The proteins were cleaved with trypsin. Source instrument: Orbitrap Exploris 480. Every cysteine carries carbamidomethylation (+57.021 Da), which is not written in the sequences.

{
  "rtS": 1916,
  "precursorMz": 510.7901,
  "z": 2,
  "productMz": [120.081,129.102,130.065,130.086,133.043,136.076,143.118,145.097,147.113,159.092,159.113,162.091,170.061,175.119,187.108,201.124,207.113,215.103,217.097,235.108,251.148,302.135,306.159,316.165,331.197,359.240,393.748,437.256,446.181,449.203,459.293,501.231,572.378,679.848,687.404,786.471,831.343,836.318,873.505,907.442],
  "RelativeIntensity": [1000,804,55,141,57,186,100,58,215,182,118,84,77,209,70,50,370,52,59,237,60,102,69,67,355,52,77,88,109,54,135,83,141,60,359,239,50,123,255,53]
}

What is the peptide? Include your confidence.
FSVDIKPSK
Estimated confidence: 99%

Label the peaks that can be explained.
120.08	immonium F
129.10	y1-H2O
207.11	a2
687.40	y6
331.20	y3
873.51	y8
786.47	y7
235.11	b2
147.11	y1
572.38	y5
130.09	y1-NH3
459.29	y4
159.11	SV-CO internal
302.14	SVD internal
437.26	y8(2+)
187.11	SV internal
316.17	b3-H2O
217.10	b2-H2O
449.20	b4
215.10	VD internal

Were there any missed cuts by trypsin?
Count: 0.